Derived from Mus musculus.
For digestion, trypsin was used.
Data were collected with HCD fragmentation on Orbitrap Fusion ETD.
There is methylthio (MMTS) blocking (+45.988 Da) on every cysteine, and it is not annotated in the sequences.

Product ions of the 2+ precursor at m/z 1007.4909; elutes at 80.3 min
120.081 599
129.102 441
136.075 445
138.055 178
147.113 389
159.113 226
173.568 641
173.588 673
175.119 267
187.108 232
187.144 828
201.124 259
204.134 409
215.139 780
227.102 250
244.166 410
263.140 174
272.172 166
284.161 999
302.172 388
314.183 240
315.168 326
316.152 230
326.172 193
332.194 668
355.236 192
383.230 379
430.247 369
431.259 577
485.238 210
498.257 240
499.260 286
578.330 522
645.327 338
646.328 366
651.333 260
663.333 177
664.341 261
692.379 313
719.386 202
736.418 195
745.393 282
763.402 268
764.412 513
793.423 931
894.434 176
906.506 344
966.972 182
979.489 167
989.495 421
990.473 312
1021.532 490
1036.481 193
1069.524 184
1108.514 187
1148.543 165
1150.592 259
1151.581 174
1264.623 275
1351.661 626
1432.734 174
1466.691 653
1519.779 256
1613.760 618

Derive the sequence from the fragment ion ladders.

Precursor (2+) at m/z 1007.4909: neutral mass 2012.967 Da.

We read the y series from the C-terminus, starting from water plus a proton (19.018):
y1 147.113: +128.095 = K
y2 204.134: +57.021 = G
y3 332.194: +128.060 = Q
y4 431.259: +99.065 = V
y5 578.330: +147.071 = F
y6 692.379: +114.049 = N
y7 793.423: +101.044 = T
y8 906.506: +113.083 = L/I
y9 1021.532: +115.026 = D
y10 1150.592: +129.060 = E
y11 1264.623: +114.031 = N
y12 1351.661: +87.038 = S
y13 1466.691: +115.030 = D
y14 1613.760: +147.069 = F
Spacing between the final y ion and MH+: 400.21 = a gap (residues unknown)

b series from the N-terminal end, starting value H+ (1.007):
b2 215.139: +214.132 = a mass that would fit L/I + T
b3 302.172: +87.033 = S
b(n) 663.333: +361.161 = a gap (residues unknown)

From b 302.172, y 1613.760 and the neutral mass: 99.05 = V

The steps fix [214.132 Da]SVFDSNEDLTNFVQGK, where a mass stands for residues that they leave open. I and L are not distinguished.

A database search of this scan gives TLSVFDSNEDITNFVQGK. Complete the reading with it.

TL accounts for the 214.132 gap (calc. 214.132).
Its calculated mass is 2012.969 Da, and the precursor gives 2012.967.

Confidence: 0.99
Ion assignments: 147.113 is y1, 204.134 is y2, 332.194 is y3, 431.259 is y4, 578.330 is y5, 692.379 is y6, 793.423 is y7, 906.506 is y8, 1021.532 is y9, 1150.592 is y10, 1264.623 is y11, 1351.661 is y12, 1466.691 is y13, 1613.760 is y14, 215.139 is b2, 302.172 is b3, 663.333 is b6, 129.102 is y1-H2O, 187.108 is y2-NH3, 314.183 is y3-H2O, 315.168 is y3-NH3, 284.161 is b3-H2O, 383.230 is b4-H2O, 645.327 is b6-H2O, 187.144 is a2, 201.124 is int. LS, 120.081 is immonium F